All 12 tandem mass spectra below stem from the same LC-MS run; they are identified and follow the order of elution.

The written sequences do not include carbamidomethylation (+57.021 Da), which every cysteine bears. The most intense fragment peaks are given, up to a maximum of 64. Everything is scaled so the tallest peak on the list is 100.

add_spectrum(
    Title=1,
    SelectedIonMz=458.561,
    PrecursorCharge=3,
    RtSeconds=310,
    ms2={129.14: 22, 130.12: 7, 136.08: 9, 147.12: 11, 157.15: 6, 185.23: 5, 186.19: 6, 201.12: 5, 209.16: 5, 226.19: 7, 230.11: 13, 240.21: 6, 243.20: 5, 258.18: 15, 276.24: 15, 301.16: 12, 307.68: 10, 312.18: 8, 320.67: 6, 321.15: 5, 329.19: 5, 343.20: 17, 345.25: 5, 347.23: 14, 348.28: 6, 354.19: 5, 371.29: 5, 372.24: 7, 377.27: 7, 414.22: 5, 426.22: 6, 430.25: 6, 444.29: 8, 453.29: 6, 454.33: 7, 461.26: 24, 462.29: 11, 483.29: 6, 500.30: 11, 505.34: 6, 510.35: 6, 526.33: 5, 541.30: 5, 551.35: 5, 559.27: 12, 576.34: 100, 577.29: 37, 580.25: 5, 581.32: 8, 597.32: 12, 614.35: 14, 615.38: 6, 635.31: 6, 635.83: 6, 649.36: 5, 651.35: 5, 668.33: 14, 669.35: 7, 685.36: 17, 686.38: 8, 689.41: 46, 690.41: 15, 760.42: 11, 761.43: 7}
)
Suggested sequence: NKQENALDNAEK, probability 99%
Calculated monoisotopic mass: 1372.6583 Da
Fragment matches: 129.14 is y1-H2O | 147.12 is y1 | 226.19 is b2-NH3 | 243.20 is b2 | 258.18 is y2-H2O | 276.24 is y2 | 307.68 is b5++ | 329.19 is y3-H2O | 343.20 is a3 or b6++ | 345.25 is y6++ | 347.23 is y3 | 354.19 is b3-NH3 | 371.29 is b3 | 444.29 is y4-NH3 | 461.26 is y4 | 483.29 is b4-NH3 | 500.30 is b4 | 559.27 is y5-NH3 | 576.34 is y5 | 577.29 is y5 isotope | 597.32 is b5-NH3 | 614.35 is b5 or b11++ | 668.33 is b6-NH3 | 669.35 is b6-NH3 isotope | 685.36 is b6 | 686.38 is b6 isotope | 689.41 is y6 | 690.41 is y6 isotope | 760.42 is y7 | 761.43 is y7 isotope

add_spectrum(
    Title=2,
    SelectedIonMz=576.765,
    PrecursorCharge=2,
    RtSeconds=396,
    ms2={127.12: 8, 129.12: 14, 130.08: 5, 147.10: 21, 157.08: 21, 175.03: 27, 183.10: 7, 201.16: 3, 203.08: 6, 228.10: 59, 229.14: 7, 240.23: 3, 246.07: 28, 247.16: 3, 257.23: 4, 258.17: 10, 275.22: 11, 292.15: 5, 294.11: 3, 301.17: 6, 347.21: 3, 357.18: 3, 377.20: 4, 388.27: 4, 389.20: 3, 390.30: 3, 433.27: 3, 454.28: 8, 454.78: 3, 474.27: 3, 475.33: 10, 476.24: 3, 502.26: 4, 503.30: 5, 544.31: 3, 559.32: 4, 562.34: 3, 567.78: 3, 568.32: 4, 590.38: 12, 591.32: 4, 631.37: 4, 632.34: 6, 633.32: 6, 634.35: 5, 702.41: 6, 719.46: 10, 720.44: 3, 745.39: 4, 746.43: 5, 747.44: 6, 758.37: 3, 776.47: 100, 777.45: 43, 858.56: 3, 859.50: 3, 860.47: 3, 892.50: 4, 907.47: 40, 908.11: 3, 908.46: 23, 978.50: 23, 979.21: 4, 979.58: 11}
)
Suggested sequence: SSAMGEDSIQK, probability 99%
Calculated monoisotopic mass: 1151.5129 Da
Fragment matches: 129.12 is y1-H2O | 147.10 is a2 or y1 | 157.08 is b2-H2O | 175.03 is b2 | 228.10 is b3-H2O | 246.07 is b3 | 257.23 is y2-H2O | 258.17 is y2-NH3 | 275.22 is y2 | 377.20 is b4 | 388.27 is y3 | 454.28 is y8++ | 475.33 is y4 | 476.24 is y4 isotope | 567.78 is prec-H2O++ | 590.38 is y5 | 591.32 is y5 isotope | 702.41 is y6-NH3 | 719.46 is y6 | 720.44 is y6 isotope | 758.37 is y7-H2O | 776.47 is y7 | 777.45 is y7 isotope | 860.47 is b9-H2O | 907.47 is y8 | 978.50 is y9

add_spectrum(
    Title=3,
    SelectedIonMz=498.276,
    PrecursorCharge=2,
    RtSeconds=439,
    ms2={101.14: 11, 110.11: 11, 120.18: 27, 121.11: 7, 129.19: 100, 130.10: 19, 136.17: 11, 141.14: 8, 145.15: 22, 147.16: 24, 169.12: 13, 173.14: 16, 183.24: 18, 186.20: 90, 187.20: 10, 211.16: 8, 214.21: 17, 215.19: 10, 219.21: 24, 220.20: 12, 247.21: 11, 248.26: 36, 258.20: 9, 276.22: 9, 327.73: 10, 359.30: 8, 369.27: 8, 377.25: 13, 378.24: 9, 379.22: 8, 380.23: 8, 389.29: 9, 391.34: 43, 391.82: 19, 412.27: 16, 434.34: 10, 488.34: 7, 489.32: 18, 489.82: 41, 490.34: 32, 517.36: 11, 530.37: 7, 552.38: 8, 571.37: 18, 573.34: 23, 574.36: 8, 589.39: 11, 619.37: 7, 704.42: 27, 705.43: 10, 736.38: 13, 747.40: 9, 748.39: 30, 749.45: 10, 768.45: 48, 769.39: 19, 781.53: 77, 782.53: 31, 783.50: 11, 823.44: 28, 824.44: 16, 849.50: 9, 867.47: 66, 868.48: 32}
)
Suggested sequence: KYDVIETK, probability 99%
Calculated monoisotopic mass: 994.5335 Da
Fragment matches: 101.14 is a1 | 129.19 is y1-H2O | 136.17 is imm Y | 147.16 is y1 | 248.26 is y2 | 359.30 is y3-H2O | 377.25 is y3 | 389.29 is b3-H2O | 434.34 is y7++ | 488.34 is b4-H2O | 490.34 is y4 | 571.37 is y5-H2O | 589.39 is y5 | 619.37 is b5 | 704.42 is y6 | 705.43 is y6 isotope | 748.39 is b6 | 749.45 is b6 isotope | 849.50 is b7 | 867.47 is y7 | 868.48 is y7 isotope

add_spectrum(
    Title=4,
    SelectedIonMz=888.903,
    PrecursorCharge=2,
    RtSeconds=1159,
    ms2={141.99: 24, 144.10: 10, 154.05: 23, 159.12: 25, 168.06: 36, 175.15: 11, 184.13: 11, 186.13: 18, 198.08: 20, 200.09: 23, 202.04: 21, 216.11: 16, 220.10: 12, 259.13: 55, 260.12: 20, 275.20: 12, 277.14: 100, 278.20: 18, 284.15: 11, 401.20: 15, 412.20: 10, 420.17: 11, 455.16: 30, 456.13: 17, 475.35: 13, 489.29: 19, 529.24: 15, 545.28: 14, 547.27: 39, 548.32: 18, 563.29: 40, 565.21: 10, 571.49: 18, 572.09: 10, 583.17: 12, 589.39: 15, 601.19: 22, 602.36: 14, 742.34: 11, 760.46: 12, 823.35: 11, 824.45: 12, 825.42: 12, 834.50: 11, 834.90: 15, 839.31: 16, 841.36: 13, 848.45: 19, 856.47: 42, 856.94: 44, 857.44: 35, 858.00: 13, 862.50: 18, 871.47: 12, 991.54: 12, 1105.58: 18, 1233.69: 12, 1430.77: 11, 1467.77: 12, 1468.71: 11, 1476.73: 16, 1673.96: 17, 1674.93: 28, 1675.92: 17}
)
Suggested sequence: WNDQQNESWNSIQK, probability 90%
Calculated monoisotopic mass: 1775.7863 Da
Fragment matches: 275.20 is y2 | 284.15 is b2-NH3 | 475.35 is y4 | 589.39 is y5 | 862.50 is y7 | 991.54 is y8 | 1105.58 is y9 | 1233.69 is y10 | 1476.73 is y12

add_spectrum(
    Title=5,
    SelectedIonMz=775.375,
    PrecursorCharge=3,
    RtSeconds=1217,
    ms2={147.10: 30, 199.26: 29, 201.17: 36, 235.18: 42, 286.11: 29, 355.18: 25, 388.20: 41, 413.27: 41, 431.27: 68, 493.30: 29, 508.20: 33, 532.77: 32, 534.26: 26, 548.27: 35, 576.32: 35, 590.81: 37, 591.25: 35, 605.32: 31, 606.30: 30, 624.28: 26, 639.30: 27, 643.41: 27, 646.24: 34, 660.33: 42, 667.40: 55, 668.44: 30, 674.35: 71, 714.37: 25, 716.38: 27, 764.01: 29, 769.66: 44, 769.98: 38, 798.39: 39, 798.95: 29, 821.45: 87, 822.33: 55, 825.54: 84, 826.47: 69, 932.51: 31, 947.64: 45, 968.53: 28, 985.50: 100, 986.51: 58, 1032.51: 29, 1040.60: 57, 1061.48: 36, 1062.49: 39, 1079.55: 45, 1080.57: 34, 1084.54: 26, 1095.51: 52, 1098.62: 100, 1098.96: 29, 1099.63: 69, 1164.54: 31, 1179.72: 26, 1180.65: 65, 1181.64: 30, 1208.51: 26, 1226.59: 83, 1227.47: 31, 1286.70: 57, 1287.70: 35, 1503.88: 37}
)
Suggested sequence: KSDTEITCGSFICGTHVGQVK, probability 90%
Calculated monoisotopic mass: 2323.0937 Da
Fragment matches: 147.10 is y1 | 388.20 is b7++ | 413.27 is y4-H2O or y8++ | 431.27 is y4 | 493.30 is y9++ | 667.40 is y6 | 668.44 is y6 isotope | 674.35 is b6 | 769.66 is prec-H2O+++ | 825.54 is y8 | 947.64 is b17++ | 968.53 is y9-NH3 | 985.50 is y9 | 986.51 is y9 isotope | 1079.55 is b10 | 1080.57 is b10 isotope | 1098.96 is y20++ | 1208.51 is b11-H2O | 1226.59 is b11 | 1227.47 is b11 isotope

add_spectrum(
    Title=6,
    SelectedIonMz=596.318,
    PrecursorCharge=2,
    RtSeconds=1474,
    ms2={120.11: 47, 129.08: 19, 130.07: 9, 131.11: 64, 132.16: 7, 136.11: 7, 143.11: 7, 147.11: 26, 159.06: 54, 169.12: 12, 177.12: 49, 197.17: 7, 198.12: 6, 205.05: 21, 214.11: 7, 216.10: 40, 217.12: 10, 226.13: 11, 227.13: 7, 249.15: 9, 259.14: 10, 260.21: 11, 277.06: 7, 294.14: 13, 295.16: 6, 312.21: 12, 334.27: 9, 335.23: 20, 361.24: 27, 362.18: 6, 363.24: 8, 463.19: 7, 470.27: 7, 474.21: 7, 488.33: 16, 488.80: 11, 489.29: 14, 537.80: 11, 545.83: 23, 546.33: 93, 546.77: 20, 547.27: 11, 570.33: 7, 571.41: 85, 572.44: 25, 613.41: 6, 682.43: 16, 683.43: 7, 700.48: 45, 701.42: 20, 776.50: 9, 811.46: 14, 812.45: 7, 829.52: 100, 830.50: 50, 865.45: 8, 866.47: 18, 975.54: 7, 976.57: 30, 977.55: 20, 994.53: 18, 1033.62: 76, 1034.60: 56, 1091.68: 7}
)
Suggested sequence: SAGFEEPITIK, probability 99%
Calculated monoisotopic mass: 1190.6183 Da
Fragment matches: 120.11 is imm F | 129.08 is y1-H2O | 131.11 is a2 | 147.11 is y1 | 159.06 is b2 | 216.10 is b3 | 260.21 is y2 | 335.23 is a4 | 361.24 is y3 | 362.18 is y3 isotope | 363.24 is b4 | 488.80 is y8++ | 571.41 is y5 | 572.44 is y5 isotope | 682.43 is y6-H2O | 700.48 is y6 | 701.42 is y6 isotope | 811.46 is y7-H2O | 829.52 is y7 | 830.50 is y7 isotope | 976.57 is y8 | 977.55 is y8 isotope | 1033.62 is y9 | 1034.60 is y9 isotope

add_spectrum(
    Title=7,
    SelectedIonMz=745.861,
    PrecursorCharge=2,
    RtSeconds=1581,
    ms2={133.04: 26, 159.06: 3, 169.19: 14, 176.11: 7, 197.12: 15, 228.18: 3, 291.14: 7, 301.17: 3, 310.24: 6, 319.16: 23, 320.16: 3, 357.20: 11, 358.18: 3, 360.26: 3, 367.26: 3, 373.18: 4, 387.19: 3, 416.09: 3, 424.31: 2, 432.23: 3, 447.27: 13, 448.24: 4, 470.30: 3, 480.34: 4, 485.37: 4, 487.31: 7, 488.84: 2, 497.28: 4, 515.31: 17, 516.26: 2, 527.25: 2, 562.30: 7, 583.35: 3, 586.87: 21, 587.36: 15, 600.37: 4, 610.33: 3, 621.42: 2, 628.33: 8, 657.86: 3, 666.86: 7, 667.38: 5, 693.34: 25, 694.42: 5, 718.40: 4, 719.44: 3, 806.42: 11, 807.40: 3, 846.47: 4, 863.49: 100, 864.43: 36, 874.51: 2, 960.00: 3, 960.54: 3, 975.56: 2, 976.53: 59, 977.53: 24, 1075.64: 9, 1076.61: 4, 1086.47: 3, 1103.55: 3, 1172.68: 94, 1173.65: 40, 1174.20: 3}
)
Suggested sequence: TGCPVIGIMDSGGAR, probability 99%
Calculated monoisotopic mass: 1489.7017 Da
Fragment matches: 159.06 is b2 | 228.18 is y2-H2O | 291.14 is a3 | 301.17 is b3-H2O | 319.16 is b3 | 360.26 is y4 | 416.09 is b4 | 432.23 is y9++ | 447.27 is y5 | 448.24 is y5 isotope | 487.31 is a5 | 488.84 is y10++ | 497.28 is b5-H2O | 515.31 is b5 | 516.26 is b5 isotope | 562.30 is y6 | 586.87 is y12++ | 600.37 is a6 | 610.33 is b6-H2O | 628.33 is b6 | 666.86 is y13++ | 667.38 is b7-H2O | 693.34 is y7 | 694.42 is y7 isotope | 806.42 is y8 | 807.40 is y8 isotope | 846.47 is y9-NH3 | 863.49 is y9 | 864.43 is y9 isotope | 976.53 is y10 | 977.53 is y10 isotope | 1075.64 is y11 | 1076.61 is y11 isotope | 1103.55 is a11 | 1172.68 is y12 | 1173.65 is y12 isotope

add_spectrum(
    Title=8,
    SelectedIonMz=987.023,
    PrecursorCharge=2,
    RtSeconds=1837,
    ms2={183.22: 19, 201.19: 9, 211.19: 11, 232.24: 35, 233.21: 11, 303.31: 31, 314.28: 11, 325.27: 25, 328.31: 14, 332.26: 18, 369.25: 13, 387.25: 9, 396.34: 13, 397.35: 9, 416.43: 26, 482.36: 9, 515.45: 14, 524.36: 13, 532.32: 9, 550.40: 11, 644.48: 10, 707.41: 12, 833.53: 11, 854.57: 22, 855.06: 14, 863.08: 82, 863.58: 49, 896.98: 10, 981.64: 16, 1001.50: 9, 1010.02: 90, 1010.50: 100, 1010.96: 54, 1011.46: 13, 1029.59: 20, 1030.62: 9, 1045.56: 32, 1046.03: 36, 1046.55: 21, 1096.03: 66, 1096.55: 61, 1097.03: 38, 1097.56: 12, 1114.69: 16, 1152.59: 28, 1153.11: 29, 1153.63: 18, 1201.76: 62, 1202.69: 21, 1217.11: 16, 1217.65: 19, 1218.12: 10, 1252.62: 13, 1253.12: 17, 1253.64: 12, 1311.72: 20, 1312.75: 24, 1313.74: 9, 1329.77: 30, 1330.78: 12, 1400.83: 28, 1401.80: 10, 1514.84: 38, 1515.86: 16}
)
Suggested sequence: FTPINAQSQNDELVIGVK, probability 99%
Calculated monoisotopic mass: 1972.0266 Da
Fragment matches: 303.31 is y3 | 328.31 is b3-H2O | 416.43 is y4 | 515.45 is y5 | 644.48 is b6 | 854.57 is y8-H2O | 863.08 is y16++ | 1114.69 is y10 | 1201.76 is y11 | 1202.69 is y11 isotope | 1312.75 is y12-NH3 | 1313.74 is y12-NH3 isotope | 1329.77 is y12 | 1330.78 is y12 isotope | 1400.83 is y13 | 1401.80 is y13 isotope | 1514.84 is y14 | 1515.86 is y14 isotope

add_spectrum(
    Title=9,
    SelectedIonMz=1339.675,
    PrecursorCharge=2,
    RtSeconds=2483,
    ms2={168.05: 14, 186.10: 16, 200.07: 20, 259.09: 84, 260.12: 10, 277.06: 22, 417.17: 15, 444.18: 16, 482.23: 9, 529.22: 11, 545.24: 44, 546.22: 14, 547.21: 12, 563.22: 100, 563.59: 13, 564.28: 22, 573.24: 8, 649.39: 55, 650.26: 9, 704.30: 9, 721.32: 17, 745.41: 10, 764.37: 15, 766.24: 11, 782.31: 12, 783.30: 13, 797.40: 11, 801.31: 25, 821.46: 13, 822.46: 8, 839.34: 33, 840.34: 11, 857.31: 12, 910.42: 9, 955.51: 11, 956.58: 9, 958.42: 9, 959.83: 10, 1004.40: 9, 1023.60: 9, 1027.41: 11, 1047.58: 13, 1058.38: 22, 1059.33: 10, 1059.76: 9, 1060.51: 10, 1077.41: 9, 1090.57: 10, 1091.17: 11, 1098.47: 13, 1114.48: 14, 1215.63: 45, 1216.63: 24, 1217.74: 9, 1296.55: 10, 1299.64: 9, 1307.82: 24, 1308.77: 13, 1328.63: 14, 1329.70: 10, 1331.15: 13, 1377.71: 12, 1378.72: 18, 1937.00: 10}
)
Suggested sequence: LIGM[Oxidation]DQHVLSGMYGIAIVDPANGYK, probability 90%
Calculated monoisotopic mass: 2677.3244 Da
Fragment matches: 649.39 is y6 | 650.26 is y6 isotope | 764.37 is y7 | 783.30 is a7 | 910.42 is b8 | 958.42 is y9-H2O or b18++ | 1023.60 is b9 | 1047.58 is y10

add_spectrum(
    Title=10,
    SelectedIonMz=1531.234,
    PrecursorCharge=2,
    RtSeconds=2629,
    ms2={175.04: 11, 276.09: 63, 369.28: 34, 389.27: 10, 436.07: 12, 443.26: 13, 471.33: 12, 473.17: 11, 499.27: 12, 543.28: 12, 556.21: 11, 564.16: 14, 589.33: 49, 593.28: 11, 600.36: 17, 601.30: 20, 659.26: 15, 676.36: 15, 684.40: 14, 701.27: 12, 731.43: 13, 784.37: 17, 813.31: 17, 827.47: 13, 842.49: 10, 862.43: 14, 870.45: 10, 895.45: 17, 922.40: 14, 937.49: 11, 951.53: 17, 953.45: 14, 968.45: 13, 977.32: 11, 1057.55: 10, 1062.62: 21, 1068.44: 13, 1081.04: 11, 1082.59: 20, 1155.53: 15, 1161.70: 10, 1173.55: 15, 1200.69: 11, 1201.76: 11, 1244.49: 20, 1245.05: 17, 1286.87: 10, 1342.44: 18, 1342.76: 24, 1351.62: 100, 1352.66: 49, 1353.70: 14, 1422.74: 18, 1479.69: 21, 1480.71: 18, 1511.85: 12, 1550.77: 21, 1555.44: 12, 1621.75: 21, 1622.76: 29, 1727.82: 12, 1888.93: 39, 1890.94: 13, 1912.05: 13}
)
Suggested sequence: NGLTSTGPLGFQPGIAAGAPGDENYSPMWR, probability 90%
Calculated monoisotopic mass: 3060.4400 Da
Fragment matches: 175.04 is y1 | 369.28 is b4-NH3 | 473.17 is b5 | 589.33 is y4 | 659.26 is y5-NH3 | 676.36 is y5 | 870.45 is a10 | 953.45 is y7 | 1082.59 is y8 or y20++ | 1173.55 is b12 | 1351.62 is y11 | 1352.66 is y11 isotope | 1422.74 is y12 or b15-H2O | 1479.69 is y13 | 1480.71 is y13 isotope | 1511.85 is b16 | 1550.77 is y14 | 1621.75 is y15 | 1888.93 is y18

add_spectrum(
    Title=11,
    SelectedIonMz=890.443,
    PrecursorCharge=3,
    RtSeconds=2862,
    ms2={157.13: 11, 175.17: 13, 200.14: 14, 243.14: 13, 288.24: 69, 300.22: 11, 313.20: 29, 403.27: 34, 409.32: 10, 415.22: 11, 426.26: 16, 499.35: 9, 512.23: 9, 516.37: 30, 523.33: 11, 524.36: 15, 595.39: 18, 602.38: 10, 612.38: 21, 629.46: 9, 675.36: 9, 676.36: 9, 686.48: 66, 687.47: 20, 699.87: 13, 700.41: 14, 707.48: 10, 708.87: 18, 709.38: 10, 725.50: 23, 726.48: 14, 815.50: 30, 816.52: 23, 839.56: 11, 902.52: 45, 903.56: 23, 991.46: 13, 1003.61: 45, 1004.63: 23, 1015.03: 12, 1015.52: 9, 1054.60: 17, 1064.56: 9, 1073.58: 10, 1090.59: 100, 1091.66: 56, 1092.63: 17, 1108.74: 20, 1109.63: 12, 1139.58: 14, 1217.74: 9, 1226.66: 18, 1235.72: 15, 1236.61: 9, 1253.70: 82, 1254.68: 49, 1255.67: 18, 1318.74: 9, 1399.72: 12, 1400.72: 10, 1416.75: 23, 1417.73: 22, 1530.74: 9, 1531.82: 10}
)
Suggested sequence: QALIDAINNGENYYSTSEGLLDLR, probability 99%
Calculated monoisotopic mass: 2668.2980 Da
Fragment matches: 157.13 is y1-H2O or b3++ | 175.17 is y1 | 200.14 is b2 | 288.24 is y2 | 313.20 is b3 | 403.27 is y3 | 409.32 is b4-NH3 | 426.26 is b4 | 499.35 is y4-NH3 | 516.37 is y4 | 523.33 is b5-H2O | 524.36 is b5-NH3 | 595.39 is b6-NH3 | 612.38 is b6 | 629.46 is y5 | 686.48 is y6 | 687.47 is y6 isotope | 699.87 is b13-H2O++ or y12-H2O++ | 707.48 is b7-H2O | 708.87 is y12++ or b13++ | 725.50 is b7 | 726.48 is b7 isotope | 815.50 is y7 | 839.56 is b8 | 902.52 is y8 | 903.56 is y8 isotope | 1003.61 is y9 | 1004.63 is y9 isotope | 1073.58 is y10-NH3 | 1090.59 is y10 | 1091.66 is y10 isotope | 1139.58 is b11 | 1226.66 is y22-H2O++ | 1235.72 is y22++ or y11-H2O | 1253.70 is y11 or b12 | 1399.72 is y12-NH3 or b13-NH3 | 1416.75 is y12 or b13 | 1530.74 is y13 | 1531.82 is y13 isotope

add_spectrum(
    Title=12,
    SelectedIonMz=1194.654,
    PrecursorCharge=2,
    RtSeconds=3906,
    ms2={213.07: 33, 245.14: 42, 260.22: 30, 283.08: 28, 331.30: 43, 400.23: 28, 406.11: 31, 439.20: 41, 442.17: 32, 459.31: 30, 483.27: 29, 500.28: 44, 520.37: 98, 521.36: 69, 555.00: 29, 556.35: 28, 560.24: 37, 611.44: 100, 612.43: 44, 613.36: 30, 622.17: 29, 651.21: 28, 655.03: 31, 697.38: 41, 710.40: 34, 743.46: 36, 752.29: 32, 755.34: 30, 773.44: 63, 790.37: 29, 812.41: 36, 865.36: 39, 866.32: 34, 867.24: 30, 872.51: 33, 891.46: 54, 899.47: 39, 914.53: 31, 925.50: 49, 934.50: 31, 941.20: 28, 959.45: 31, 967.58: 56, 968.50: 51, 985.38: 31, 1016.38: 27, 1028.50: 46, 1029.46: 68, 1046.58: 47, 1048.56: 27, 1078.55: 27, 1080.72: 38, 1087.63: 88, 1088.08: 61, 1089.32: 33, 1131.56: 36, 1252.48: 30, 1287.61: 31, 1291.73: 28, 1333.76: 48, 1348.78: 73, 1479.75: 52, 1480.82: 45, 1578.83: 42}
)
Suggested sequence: ITPGQTVLVMGGGSGVGSFAIQIAK, probability 90%
Calculated monoisotopic mass: 2387.2883 Da
Fragment matches: 331.30 is y3 | 459.31 is y4 | 697.38 is b7 | 790.37 is y7 or y17++ | 891.46 is b9-H2O | 934.50 is y9 | 1078.55 is y23-H2O++ | 1087.63 is y23++ | 1291.73 is y14 | 1348.78 is y15 | 1479.75 is y16 | 1480.82 is y16 isotope | 1578.83 is y17

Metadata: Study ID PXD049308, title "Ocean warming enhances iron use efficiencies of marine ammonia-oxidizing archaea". Species: Nitrosopumilus maritimus SCM1. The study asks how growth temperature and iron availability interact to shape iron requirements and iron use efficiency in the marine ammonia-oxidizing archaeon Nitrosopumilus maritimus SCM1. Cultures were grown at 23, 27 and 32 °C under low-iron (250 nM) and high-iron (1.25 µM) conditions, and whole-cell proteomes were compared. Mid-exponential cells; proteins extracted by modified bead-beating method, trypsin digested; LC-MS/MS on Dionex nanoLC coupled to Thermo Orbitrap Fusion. Conditions of this sample: strain: SCM1; material: whole cells; medium: trace metal clean medium with 1 mM ammonia. The peptides result from digestion with trypsin. Recorded on Orbitrap Fusion. Fragments were measured at unit resolution, so match them within 0.5 m/z.